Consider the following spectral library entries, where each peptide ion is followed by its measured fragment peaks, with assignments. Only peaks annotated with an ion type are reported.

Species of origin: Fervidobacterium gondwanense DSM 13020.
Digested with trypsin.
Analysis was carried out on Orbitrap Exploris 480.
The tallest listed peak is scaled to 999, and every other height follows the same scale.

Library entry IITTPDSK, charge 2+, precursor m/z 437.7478
129.102[263] [y1-H2O]
199.181[999] [a2]
234.144[383] [y2]
446.225[954] [y4]
547.272[304] [y5]
648.320[688] [y6]
Confidence: 0.99

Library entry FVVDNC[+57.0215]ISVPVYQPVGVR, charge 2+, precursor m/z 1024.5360
120.081[46] [imm(F)]
175.119[44] [y1]
219.150[90] [a2]
247.143[135] [b2]
275.081[40] [internal-NC[+57.0215]]
331.207[44] [y3]
346.215[24] [b3]
390.109[29] [internal-DNC[+57.0215]]
488.251[26] [internal-PVYQ]
489.177[30] [internal-VDNC[+57.0215]]
510.303[31] [y5-NH3]
527.330[133] [y5]
575.285[69] [b5]
655.394[46] [y6]
718.286[23] [b6-NH3]
735.310[29] [b6]
818.447[60] [y7]
1014.573[999] [y9]
1113.652[111] [y10]
1200.678[347] [y11]
1313.778[112] [y12]
1473.789[79] [y13]
1587.815[31] [y14]
1702.869[43] [y15]
1703.870[59] [y15 isotope]
Confidence: 0.99